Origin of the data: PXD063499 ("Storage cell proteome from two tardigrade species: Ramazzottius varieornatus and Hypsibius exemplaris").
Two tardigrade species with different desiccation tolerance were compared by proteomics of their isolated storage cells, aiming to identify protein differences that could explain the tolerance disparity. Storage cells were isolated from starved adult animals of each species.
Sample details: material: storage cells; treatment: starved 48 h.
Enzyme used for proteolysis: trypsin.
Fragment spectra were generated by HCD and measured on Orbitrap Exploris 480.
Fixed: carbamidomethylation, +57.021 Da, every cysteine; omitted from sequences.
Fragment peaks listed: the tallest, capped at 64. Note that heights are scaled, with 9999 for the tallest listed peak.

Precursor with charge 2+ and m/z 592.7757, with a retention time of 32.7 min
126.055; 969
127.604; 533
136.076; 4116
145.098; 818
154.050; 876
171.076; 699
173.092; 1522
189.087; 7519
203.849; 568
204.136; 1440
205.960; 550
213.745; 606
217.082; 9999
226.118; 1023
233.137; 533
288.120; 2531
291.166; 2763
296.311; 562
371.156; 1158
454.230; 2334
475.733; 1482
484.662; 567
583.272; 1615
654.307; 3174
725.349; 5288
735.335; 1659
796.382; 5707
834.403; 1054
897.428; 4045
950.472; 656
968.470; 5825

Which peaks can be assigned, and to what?
- imm(Y), 136.08
- AT-CO internal, 145.10
- AT internal, 173.09
- a2+, 189.09
- y2+, 204.14
- b2+, 217.08
- b3+, 288.12
- y3+, 291.17
- b4-H2O+, 371.16
- y4+, 454.23
- y10-H2O++, 475.73
- y5+, 583.27
- y6+, 654.31
- y7+, 725.35
- y8+, 796.38
- y9+, 897.43
- y10-H2O+, 950.47
- y10+, 968.47

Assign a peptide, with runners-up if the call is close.
SEATAAAEYSGK
How sure: very strong, 99%

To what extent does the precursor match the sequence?
+1.0 ppm, based on a calculated m/z of 592.7751.